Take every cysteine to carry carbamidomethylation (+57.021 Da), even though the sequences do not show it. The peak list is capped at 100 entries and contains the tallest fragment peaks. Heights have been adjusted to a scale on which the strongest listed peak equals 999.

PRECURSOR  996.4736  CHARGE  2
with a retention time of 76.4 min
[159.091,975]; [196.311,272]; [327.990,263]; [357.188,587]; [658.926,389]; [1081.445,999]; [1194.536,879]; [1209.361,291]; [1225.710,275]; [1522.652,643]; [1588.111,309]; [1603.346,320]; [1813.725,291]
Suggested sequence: LGWINDVIGENDYEGAAR
Conf.: about even, 60%
Neutral mass: 1990.933 Da
Peak labels: Imm-W 159.09, b3 357.19, y10 1081.45, y11 1194.54, y14 1522.65

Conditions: This one is from Aspergillus brasiliensis CBS 101740. Protease for the digest: trypsin. The mass spectrometer used for acquisition was Q Exactive HF.